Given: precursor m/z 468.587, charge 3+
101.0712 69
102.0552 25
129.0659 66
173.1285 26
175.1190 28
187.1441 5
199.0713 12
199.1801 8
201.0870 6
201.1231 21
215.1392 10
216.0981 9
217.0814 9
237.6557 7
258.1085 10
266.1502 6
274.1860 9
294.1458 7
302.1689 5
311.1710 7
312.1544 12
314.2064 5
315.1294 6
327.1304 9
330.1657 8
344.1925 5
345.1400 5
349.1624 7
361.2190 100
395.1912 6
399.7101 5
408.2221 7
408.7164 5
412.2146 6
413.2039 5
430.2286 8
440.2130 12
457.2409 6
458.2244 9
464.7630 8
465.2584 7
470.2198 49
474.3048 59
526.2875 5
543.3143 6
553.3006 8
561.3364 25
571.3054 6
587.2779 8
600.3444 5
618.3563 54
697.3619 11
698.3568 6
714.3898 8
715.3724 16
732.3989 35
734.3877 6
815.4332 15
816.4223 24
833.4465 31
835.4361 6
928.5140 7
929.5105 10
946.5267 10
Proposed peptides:
1. GAESLLTNGSISVR, probability 0.99
PTMs: none; Theoretical neutral mass: 1402.7416 Da; Explained intensity: 83%; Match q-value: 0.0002
Ions assigned:
101.0712 69 a2+
102.0552 25 imm. E
129.0659 66 b2+
173.1285 26 internal-SL-CO
175.1190 28 y1+
187.1441 5 internal-LT-CO
199.0713 12 internal-ES-H2O
199.1801 8 ?
201.0870 6 internal-AE
201.1231 21 internal-SL
215.1392 10 internal-LT
216.0981 9 internal-TN
217.0814 9 internal-ES
237.6557 7 y4++
258.1085 10 b3+
266.1502 6 ?
274.1860 9 y2+
294.1458 7 ?
302.1689 5 ?
311.1710 7 ?
312.1544 12 internal-ESL-H2O
314.2064 5 internal-SLL
315.1294 6 ?
327.1304 9 b4-H2O+
330.1657 8 internal-ESL
344.1925 5 y3-NH3+
345.1400 5 b4+
349.1624 7 ?
361.2190 100 y3+
395.1912 6 ?
399.7101 5 ?
408.2221 7 y8-H2O++
408.7164 5 y8-NH3++
412.2146 6 ?
413.2039 5 ?
430.2286 8 a5+
440.2130 12 b5-H2O+
457.2409 6 ?
458.2244 9 b5+
464.7630 8 y9-H2O++
465.2584 7 y9-NH3++
470.2198 49 ?
474.3048 59 y4+
526.2875 5 ?
543.3143 6 a6+
553.3006 8 b6-H2O+
561.3364 25 y5+
571.3054 6 b6+
587.2779 8 ?
600.3444 5 y6-H2O+
618.3563 54 y6+
697.3619 11 ?
698.3568 6 ?
714.3898 8 y7-H2O+
715.3724 16 y7-NH3+
732.3989 35 y7+
734.3877 6 ?
815.4332 15 y8-H2O+
816.4223 24 y8-NH3+
833.4465 31 y8+
835.4361 6 ?
928.5140 7 y9-H2O+
929.5105 10 y9-NH3+
946.5267 10 y9+

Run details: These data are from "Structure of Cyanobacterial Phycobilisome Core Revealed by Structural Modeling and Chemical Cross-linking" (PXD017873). The sample was sourced from Synechocystis sp. PCC 6803 substr. GT-S. enzyme=trypsin. Instrument used: Q Exactive HF.